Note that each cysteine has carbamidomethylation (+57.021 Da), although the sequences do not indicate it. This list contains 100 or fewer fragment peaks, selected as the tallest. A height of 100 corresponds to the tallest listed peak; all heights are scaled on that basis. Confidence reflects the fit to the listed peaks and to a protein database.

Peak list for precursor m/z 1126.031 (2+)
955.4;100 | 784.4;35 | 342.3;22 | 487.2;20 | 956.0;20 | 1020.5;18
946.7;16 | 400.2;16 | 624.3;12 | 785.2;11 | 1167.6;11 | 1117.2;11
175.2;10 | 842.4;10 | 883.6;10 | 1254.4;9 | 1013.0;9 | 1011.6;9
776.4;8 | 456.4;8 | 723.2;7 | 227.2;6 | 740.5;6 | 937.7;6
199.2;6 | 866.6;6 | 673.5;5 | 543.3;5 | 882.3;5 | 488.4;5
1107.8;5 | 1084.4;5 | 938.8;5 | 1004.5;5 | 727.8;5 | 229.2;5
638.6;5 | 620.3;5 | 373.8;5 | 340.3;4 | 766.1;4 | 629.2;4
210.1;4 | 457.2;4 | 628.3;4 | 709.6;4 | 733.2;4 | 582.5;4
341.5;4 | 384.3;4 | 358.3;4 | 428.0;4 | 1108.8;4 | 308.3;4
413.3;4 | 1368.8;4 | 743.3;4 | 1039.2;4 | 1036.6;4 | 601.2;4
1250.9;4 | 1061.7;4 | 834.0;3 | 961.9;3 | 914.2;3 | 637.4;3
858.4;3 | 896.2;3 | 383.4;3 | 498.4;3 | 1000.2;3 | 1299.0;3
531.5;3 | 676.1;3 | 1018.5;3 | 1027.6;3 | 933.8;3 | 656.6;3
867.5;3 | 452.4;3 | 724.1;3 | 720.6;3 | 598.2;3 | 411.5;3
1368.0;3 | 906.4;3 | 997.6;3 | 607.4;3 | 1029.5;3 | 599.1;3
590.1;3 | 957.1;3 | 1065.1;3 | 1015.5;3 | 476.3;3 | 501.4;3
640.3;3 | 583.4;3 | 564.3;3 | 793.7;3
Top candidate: LLDPEDNSLSFHVCHSPQR
Match confidence: 65%
Other contenders: LLDPEDNSISFHVCHSPQR (prob. 30%)
Annotated peaks, assuming the first:
mz,ion
175.2,y(1)+
400.2,y(3)+
487.2,y(4)+
624.3,y(5)+
784.4,y(6)+
883.6,y(7)+
1020.5,y(8)+
1167.6,y(9)+
842.4,y(14)++
955.4,y(16)++
1013.0,y(17)++
227.2,b(2)+
342.3,b(3)+
997.6,b(9)+
1368.8,b(12)+
946.7,y(16)-H2O++
199.2,a(2)+
1117.2,precursor-H2O++
488.4,y(4)+ M+1
785.2,y(6)+ M+1

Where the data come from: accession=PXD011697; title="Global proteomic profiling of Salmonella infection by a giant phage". Sample details: organism: Salmonella enterica serovar Typhimurium; material: cells; medium: M9CA medium with glucose. Peptides were generated by digestion with trypsin. The measurements were made on Orbitrap Fusion Lumos. Fragment m/z values are accurate only to about 0.5.